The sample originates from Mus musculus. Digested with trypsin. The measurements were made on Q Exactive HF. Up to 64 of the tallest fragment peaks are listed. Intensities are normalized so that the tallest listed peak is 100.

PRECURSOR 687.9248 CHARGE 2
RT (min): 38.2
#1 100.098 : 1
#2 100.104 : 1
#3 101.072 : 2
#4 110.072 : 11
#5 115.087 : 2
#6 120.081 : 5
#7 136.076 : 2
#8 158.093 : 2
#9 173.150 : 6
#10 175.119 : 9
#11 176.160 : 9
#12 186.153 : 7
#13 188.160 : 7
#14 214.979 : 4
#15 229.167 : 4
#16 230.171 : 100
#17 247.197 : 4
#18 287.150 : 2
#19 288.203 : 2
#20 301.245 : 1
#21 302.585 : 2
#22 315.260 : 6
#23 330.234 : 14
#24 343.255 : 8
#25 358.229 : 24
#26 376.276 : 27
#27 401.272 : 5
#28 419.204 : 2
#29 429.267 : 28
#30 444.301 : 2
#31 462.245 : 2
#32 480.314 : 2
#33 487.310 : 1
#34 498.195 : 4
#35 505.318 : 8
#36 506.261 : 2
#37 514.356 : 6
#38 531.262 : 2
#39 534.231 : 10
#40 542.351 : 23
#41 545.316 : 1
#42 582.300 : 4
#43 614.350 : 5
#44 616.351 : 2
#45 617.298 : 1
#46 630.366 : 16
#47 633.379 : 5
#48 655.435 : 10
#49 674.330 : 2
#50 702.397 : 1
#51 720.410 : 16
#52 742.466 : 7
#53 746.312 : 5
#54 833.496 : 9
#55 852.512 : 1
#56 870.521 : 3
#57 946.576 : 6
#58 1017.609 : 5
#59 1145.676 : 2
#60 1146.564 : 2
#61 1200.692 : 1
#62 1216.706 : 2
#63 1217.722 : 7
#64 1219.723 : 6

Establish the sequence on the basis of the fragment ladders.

In neutral form, the 2+ precursor at m/z 687.9248 has a mass of 1373.835 Da.

From the C-terminus, the y series, with water plus one proton (19.018) as its origin:
y1 376.276: +357.258 = K(+229.16)
y2 505.318: +129.042 = E
y3 633.379: +128.061 = Q
y4 720.410: +87.031 = S
y5 833.496: +113.086 = L/I
y6 946.576: +113.080 = L/I
y7 1017.609: +71.033 = A
From: last y ion; to: whole peptide (MH+); difference: 357.23 = Q with the terminal +229.16

Take a proton (1.007) as the start and read the b series from the N-terminus:
b1 358.229: +357.222 = Q with the terminal +229.16
b2 429.267: +71.038 = A
b3 542.351: +113.084 = L/I
b4 655.435: +113.084 = L/I
b5 742.466: +87.031 = S
b6 870.521: +128.055 = Q
MH+ - H2O - last b ion: 486.31 = a gap that may be E + K(+229.16) (this step gives no order)

The spectrum matches [TMT6plex]-QALLSQEK[TMT6plex], whose calculated mass is 1373.828 Da. These steps cannot tell L from I.

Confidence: almost certain
Fragment matches:
imm Q 101.072
cleaved tag 230.171
a1 330.234
b1 358.229
y1 376.276
a2 401.272
b2 429.267
y2-H2O 487.310
y2 505.318
a3 514.356
b3 542.351
y3-NH3 616.351
y3 633.379
b4 655.435
y4-H2O 702.397
y4 720.410
b5 742.466
y5 833.496
b6-H2O 852.512
b6 870.521
y6 946.576
y7 1017.609